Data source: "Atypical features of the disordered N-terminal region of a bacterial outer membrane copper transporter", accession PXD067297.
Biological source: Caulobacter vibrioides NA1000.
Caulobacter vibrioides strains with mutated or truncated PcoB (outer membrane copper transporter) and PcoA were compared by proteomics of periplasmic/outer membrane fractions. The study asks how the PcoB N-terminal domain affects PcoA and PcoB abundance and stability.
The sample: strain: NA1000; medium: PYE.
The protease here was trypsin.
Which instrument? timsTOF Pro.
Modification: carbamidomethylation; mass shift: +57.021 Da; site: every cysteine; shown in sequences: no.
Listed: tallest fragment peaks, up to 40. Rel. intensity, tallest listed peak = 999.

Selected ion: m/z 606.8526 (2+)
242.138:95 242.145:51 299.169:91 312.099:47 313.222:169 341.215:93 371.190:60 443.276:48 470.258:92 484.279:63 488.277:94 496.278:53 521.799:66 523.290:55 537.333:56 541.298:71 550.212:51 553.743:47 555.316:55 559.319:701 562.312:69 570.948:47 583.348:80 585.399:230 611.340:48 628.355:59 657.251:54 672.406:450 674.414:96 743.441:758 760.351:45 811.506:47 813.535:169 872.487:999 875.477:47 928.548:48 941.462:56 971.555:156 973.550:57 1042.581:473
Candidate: VAAVEAIAELAR (confidence 0.99)
PTMs: none
Theoretical neutral mass: 1211.6874 Da
Mass error: +2.7 ppm
Backbone bonds with an ion: 7 of 11
Protein match: NADP-dependent malic enzyme (CCNA_02704, A0A0H3CCV7)
Position in protein: 344-355
Protein's organism: Caulobacter vibrioides
Order not shown by the fragments: V1-A2, E9-R12
Peak assignments:
| m/z | ion |
|---|---|
| 313.222 | a4 |
| 341.215 | b4 |
| 371.190 | internal-AAVE |
| 470.258 | b5 |
| 488.277 | y4 |
| 521.799 | y10++ |
| 523.290 | b6-H2O |
| 541.298 | b6 |
| 559.319 | y5 |
| 672.406 | y6 |
| 743.441 | y7 |
| 872.487 | y8 |
| 971.555 | y9 |
| 1042.581 | y10 |